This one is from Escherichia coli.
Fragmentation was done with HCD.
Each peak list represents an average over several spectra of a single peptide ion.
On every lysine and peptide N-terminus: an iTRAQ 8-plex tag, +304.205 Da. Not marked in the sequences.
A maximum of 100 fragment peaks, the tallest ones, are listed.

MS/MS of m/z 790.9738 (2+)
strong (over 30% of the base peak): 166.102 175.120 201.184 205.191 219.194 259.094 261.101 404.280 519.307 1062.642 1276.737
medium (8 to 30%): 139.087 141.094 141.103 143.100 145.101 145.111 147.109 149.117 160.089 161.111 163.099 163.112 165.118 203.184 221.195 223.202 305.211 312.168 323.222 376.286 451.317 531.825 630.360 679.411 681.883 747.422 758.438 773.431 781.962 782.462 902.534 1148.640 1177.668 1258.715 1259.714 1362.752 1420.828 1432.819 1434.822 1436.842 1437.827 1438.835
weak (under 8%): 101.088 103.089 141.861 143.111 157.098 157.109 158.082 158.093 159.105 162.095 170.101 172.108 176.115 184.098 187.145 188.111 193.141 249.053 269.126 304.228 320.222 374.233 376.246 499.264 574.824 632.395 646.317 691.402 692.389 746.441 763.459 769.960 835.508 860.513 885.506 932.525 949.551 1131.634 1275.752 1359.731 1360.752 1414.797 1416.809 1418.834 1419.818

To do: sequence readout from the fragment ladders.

The precursor at m/z 790.9738 with charge 2+ has a neutral mass of 1579.933 Da.

The y series is read from the C-terminus and starts from water plus a proton (19.018):
y1 451.317: +432.299 = K(+304.21)
y3 679.411: +228.094 = tentatively D + L/I, or E + V, or M + P, or N + N, order unknown
y4 835.508: +156.097 = R
y5 949.551: +114.043 = N
y6 1062.642: +113.091 = L/I
y7 1177.668: +115.026 = D
How far from the last y ion to MH+? 403.27 = V with the terminal +304.21

The b series is read from the N-terminus and starts from a proton (1.007):
b1 404.280: +403.273 = V with the terminal +304.21
b2 519.307: +115.027 = D
b3 632.395: +113.088 = L/I
b4 746.441: +114.046 = N
b5 902.534: +156.093 = R
Difference between MH+ less water and the last b ion: 660.40 = an unresolved gap

These singly charged ions give only part of the sequence: VDLNR[228.094 Da]K. I and L are not distinguished.

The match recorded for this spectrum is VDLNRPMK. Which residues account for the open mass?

PM accounts for the 228.094 gap (calc. 228.093).
Whole peptide: calculated 1579.933 Da, measured 1579.933.

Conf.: near certain, 99%
Annotation: 451.317 [y1] | 679.411 [y3] | 835.508 [y4] | 949.551 [y5] | 1062.642 [y6] | 531.825 [y6++] | 1177.668 [y7] | 404.280 [b1] | 519.307 [b2] | 632.395 [b3] | 746.441 [b4] | 902.534 [b5] | 932.525 [y5-NH3] | 885.506 [b5-NH3] | 376.286 [a1] | 781.962 [parent-H2O++] | 782.462 [parent-NH3++] | 305.211 [tag ion]